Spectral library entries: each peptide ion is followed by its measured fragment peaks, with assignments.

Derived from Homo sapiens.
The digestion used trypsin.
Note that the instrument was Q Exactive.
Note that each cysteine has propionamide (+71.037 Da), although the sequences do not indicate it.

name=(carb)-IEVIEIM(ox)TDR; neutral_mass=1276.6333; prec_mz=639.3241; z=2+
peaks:
	peak 70.065 I=13
	peak 72.081 I=26 <V immonium>
	peak 84.081 I=3
	peak 86.097 I=100 <L/I immonium>
	peak 102.055 I=11 <E immonium>
	peak 110.071 I=5
	peak 111.092 I=2
	peak 120.081 I=20
	peak 129.102 I=64 <a1>
	peak 136.075 I=5
	peak 139.124 I=2
	peak 147.112 I=2
	peak 157.097 I=77 <b1>
	peak 157.133 I=25
	peak 175.118 I=14 <y1>
	peak 185.128 I=13
	peak 185.164 I=5 <VI-28 internal>
	peak 185.165 I=3
	peak 201.123 I=7 <EV-28 internal>
	peak 213.159 I=2 <VI internal>
	peak 215.138 I=15 <IE-28 internal>
	peak 218.149 I=4
	peak 229.117 I=1 <EV internal>
	peak 243.133 I=19 <IE internal>
	peak 258.144 I=1 <a2>
	peak 265.154 I=1
	peak 286.139 I=68 <b2>
	peak 290.145 I=2 <y2>
	peak 333.175 I=3
	peak 342.199 I=1
	peak 342.201 I=3 <EVI internal>
	peak 357.212 I=6 <a3>
	peak 385.207 I=36 <b3>
	peak 391.191 I=3
	peak 391.193 I=4 <y3>
	peak 446.263 I=1
	peak 474.229 I=5 <y4-64>
	peak 498.290 I=3 <b4>
	peak 517.297 I=4
	peak 538.228 I=8 <y4>
	peak 587.314 I=8 <y5-64>
	peak 630.378 I=2
	peak 651.309 I=10 <y5>
	peak 716.353 I=3
	peak 716.356 I=10 <y6-64>
	peak 777.444 I=2
	peak 780.349 I=4
	peak 780.356 I=10 <y6>
	peak 829.437 I=7 <y7-64>
	peak 829.442 I=2
	peak 893.433 I=7 <y7>
P(correct): 90%

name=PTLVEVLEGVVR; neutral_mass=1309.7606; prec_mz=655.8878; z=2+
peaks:
	peak 52.339 I=2
	peak 56.050 I=4
	peak 59.921 I=3
	peak 62.302 I=2
	peak 68.653 I=2
	peak 70.066 I=77 <P immonium>
	peak 71.455 I=23
	peak 72.081 I=40 <V immonium>
	peak 74.061 I=4 <T immonium>
	peak 75.843 I=3
	peak 84.045 I=12 <E-18 immonium>
	peak 84.081 I=6
	peak 86.060 I=36
	peak 86.097 I=100 <L/I immonium>
	peak 98.060 I=6
	peak 102.055 I=4 <E immonium>
	peak 110.071 I=3
	peak 112.076 I=3
	peak 113.147 I=3
	peak 115.212 I=3
	peak 120.081 I=32
	peak 128.438 I=3
	peak 129.102 I=17
	peak 130.087 I=3
	peak 136.076 I=14
	peak 145.060 I=3
	peak 147.047 I=3
	peak 147.113 I=3
	peak 171.112 I=28 <a2>
	peak 173.056 I=3
	peak 175.119 I=14 <y1>
	peak 181.097 I=34 <b2-18>
	peak 185.164 I=4
	peak 199.108 I=30 <b2>
	peak 201.087 I=4
	peak 201.123 I=6 <VE-28 internal>
	peak 215.139 I=6 <TL internal>
	peak 215.258 I=3
	peak 217.106 I=3
	peak 229.117 I=4 <VE internal>
	peak 244.164 I=4
	peak 287.385 I=4
	peak 294.181 I=28 <b3-18>
	peak 312.191 I=30 <b3>
	peak 342.201 I=4 <LVE internal>
	peak 383.264 I=5 <a4>
	peak 402.916 I=4
	peak 411.261 I=5 <b4>
	peak 430.277 I=16 <y4>
	peak 559.316 I=5 <y5>
	peak 672.401 I=17 <y6>
	peak 761.573 I=5
	peak 900.512 I=15 <y8>
	peak 1203.897 I=6
P(correct): 99%

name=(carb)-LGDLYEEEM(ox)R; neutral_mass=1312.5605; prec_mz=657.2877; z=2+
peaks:
	peak 70.065 I=23
	peak 71.479 I=6
	peak 72.081 I=27
	peak 74.060 I=6
	peak 84.045 I=3 <E-18 immonium>
	peak 84.081 I=7
	peak 86.097 I=100 <L/I immonium>
	peak 88.039 I=4 <D immonium>
	peak 102.055 I=7 <E immonium>
	peak 110.071 I=9
	peak 111.092 I=3
	peak 120.081 I=14
	peak 129.102 I=65 <a1>
	peak 130.086 I=4
	peak 136.075 I=16 <Y immonium>
	peak 143.118 I=10
	peak 147.113 I=7
	peak 157.097 I=43 <b1>
	peak 159.091 I=2
	peak 169.133 I=2
	peak 171.112 I=10
	peak 173.128 I=2
	peak 175.119 I=11 <y1>
	peak 187.144 I=3
	peak 191.084 I=2
	peak 197.127 I=4
	peak 199.107 I=2
	peak 201.123 I=9 <DL-28 internal>
	peak 214.117 I=6 <b2>
	peak 215.138 I=4
	peak 229.117 I=3 <DL internal>
	peak 243.133 I=2
	peak 244.166 I=7
	peak 249.158 I=2
	peak 251.102 I=4
	peak 260.195 I=5
	peak 263.101 I=2
	peak 279.097 I=5
	peak 285.155 I=10
	peak 286.139 I=33 <GDL internal>
	peak 293.111 I=2 <YE internal>
	peak 304.161 I=4
	peak 322.152 I=5 <y2>
	peak 329.145 I=28 <b3>
	peak 341.181 I=3
	peak 345.168 I=2
	peak 350.133 I=4
	peak 371.228 I=4
	peak 398.240 I=7
	peak 401.705 I=2
	peak 414.236 I=3 <a4>
	peak 442.227 I=8 <b4>
	peak 451.191 I=3 <y3>
	peak 487.249 I=2
	peak 493.204 I=2
	peak 580.238 I=7 <y4>
	peak 584.337 I=2
	peak 614.420 I=7
	peak 645.285 I=8 <y5-64>
	peak 661.327 I=3
	peak 709.282 I=8 <y5>
	peak 808.342 I=9 <y6-64>
	peak 872.340 I=3 <y6>
	peak 1030.457 I=2
P(correct): 85%

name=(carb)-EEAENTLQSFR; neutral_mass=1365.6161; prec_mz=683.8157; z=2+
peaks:
	peak 70.066 I=28
	peak 72.081 I=13
	peak 74.061 I=4 <T immonium>
	peak 84.045 I=10 <E-18 immonium>
	peak 84.081 I=12
	peak 86.097 I=100 <L/I immonium>
	peak 101.071 I=9 <Q immonium>
	peak 102.055 I=27 <E immonium>
	peak 110.072 I=4
	peak 120.081 I=9 <F immonium>
	peak 127.087 I=4
	peak 129.102 I=14
	peak 130.086 I=6
	peak 136.076 I=8
	peak 142.123 I=12
	peak 145.061 I=27 <a1>
	peak 147.058 I=4
	peak 147.113 I=9
	peak 155.081 I=6
	peak 173.055 I=71 <b1>
	peak 173.091 I=5 <EA-28 internal>
	peak 175.119 I=18 <y1>
	peak 183.076 I=5 <EA-18 internal>
	peak 187.144 I=32 <TL-28 internal>
	peak 197.128 I=13 <TL-18 internal>
	peak 200.102 I=4
	peak 201.087 I=17 <EA internal>
	peak 201.123 I=4
	peak 213.159 I=5
	peak 215.139 I=20 <TL internal>
	peak 216.098 I=6 <NT internal>
	peak 217.133 I=5
	peak 240.097 I=5
	peak 240.134 I=4
	peak 241.081 I=4
	peak 242.150 I=3 <LQ internal>
	peak 245.129 I=4
	peak 259.092 I=4
	peak 284.090 I=4 <b2-18>
	peak 284.160 I=6
	peak 302.098 I=42 <b2>
	peak 310.176 I=7
	peak 312.118 I=5 <EAE-18 internal>
	peak 322.187 I=7 <y2>
	peak 327.130 I=4
	peak 330.129 I=4 <EAE internal>
	peak 341.182 I=4
	peak 343.143 I=4
	peak 368.156 I=14
	peak 373.135 I=14 <b3>
	peak 374.175 I=3
	peak 409.219 I=31 <y3>
	peak 423.259 I=4
	peak 455.187 I=5
	peak 491.248 I=5
	peak 537.277 I=23 <y4>
	peak 635.338 I=22
	peak 650.360 I=14 <y5>
	peak 751.408 I=10 <y6>
	peak 764.386 I=4
	peak 848.428 I=4 <y7-17>
	peak 865.450 I=12 <y7>
	peak 1008.500 I=27
	peak 1065.536 I=4 <y9>
P(correct): 90%

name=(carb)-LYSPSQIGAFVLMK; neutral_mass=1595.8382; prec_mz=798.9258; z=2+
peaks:
	peak 72.081 I=29 <V immonium>
	peak 74.060 I=4
	peak 84.045 I=5 <Q-17 immonium>
	peak 84.081 I=8 <K-17 immonium>
	peak 86.097 I=100 <L/I immonium>
	peak 101.071 I=8 <Q immonium>
	peak 102.055 I=7
	peak 104.053 I=9 <M immonium>
	peak 110.071 I=10
	peak 120.081 I=30 <F immonium>
	peak 129.102 I=25 <a1>
	peak 130.086 I=6 <y1-17>
	peak 136.076 I=58 <Y immonium>
	peak 139.123 I=36
	peak 147.113 I=11 <y1>
	peak 157.097 I=25 <b1>
	peak 159.091 I=2
	peak 171.112 I=2 <IG internal>
	peak 175.119 I=6
	peak 185.092 I=9 <SP internal>
	peak 185.164 I=9 <VL-28 internal>
	peak 187.144 I=4
	peak 197.129 I=3
	peak 197.165 I=2
	peak 199.180 I=2
	peak 201.123 I=7
	peak 211.144 I=2
	peak 213.087 I=10
	peak 213.160 I=6 <VL internal>
	peak 216.098 I=2 <SQ internal>
	peak 223.107 I=4 <YS-28 internal>
	peak 225.159 I=6
	peak 227.175 I=2
	peak 228.134 I=2
	peak 229.118 I=2
	peak 233.165 I=2
	peak 242.150 I=4 <QI internal>
	peak 243.134 I=5
	peak 251.102 I=2 <YS internal>
	peak 261.156 I=3
	peak 262.118 I=6
	peak 270.181 I=5
	peak 277.154 I=3
	peak 292.127 I=2
	peak 295.140 I=2 <PSQ-18 internal>
	peak 309.154 I=2
	peak 313.150 I=8 <PSQ internal>
	peak 318.180 I=2 <AFV internal>
	peak 320.160 I=22 <b2>
	peak 324.229 I=2
	peak 372.197 I=2
	peak 375.204 I=2 <GAFV internal>
	peak 391.236 I=4 <y3>
	peak 415.218 I=8
	peak 426.232 I=2 <PSQI internal>
	peak 487.282 I=2
	peak 490.304 I=2 <y4>
	peak 513.267 I=2
	peak 543.823 I=2
	peak 555.299 I=9
	peak 595.835 I=2 <y11^2>
	peak 637.372 I=2 <y5>
	peak 760.399 I=5
	peak 765.430 I=10 <y7>
P(correct): 90%